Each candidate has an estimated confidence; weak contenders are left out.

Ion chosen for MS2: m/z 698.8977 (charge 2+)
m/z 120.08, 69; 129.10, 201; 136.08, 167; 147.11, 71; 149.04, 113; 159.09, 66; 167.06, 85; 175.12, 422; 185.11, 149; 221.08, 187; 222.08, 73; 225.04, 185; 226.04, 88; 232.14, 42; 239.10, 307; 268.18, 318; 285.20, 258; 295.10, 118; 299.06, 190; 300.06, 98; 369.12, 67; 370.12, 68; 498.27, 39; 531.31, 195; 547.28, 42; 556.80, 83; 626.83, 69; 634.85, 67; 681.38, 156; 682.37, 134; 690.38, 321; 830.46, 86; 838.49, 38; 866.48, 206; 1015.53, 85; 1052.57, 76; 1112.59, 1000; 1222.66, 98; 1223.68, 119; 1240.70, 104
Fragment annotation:
159.09 W immonium
175.12 y1
232.14 y2
268.18 b2-NH3
285.20 b2
531.31 y4
556.80 y10++
634.85 y11++
690.38 prec-NH3++
830.46 y7
838.49 a8
866.48 b8
1015.53 y9
1052.57 b9
1112.59 y10
1222.66 b11
Candidates:
* KRPGQGLEWIGR | 99%
Error: +5.2 ppm; Intensity explained: 54%; Cleavages seen: 8 of 11; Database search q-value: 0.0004

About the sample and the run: Proteins were subjected to digestion with trypsin. Spectra from Orbitrap Fusion Lumos, fragmentation method HCD.